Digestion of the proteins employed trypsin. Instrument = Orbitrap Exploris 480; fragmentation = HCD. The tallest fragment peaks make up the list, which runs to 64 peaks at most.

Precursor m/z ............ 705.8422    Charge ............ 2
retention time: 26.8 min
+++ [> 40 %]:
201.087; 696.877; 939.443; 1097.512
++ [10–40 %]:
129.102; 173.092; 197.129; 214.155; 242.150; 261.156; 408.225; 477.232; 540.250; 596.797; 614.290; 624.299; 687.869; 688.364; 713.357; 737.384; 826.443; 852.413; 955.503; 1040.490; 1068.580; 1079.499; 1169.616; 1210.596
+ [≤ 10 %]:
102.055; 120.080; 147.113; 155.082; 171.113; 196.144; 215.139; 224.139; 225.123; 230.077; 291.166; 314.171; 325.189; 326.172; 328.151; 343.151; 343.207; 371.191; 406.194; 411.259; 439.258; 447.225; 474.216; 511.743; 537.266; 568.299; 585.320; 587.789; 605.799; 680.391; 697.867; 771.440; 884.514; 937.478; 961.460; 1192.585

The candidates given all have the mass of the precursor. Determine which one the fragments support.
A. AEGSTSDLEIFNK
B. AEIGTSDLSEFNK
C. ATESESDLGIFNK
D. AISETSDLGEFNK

Best fit: B

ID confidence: 0.99
Peak annotations: y1 (147.11); y2 (261.16); y3 (408.23); y4 (537.27); y5 (624.30); y6 (737.38); y7 (852.41); y8 (939.44); y9 (1040.49); y10 (1097.51); y11 (1210.60); y11^2 (605.80); b2 (201.09); b3 (314.17); b4 (371.19); y1-H2O (129.10); y9-H2O^2 (511.74); y10-H2O (1079.50); y10-H2O^2 (540.25); y11-H2O (1192.59); y11-H2O^2 (596.80); a2 (173.09); internal IG (171.11); internal LSEF (477.23); imm. E (102.06); imm. F (120.08)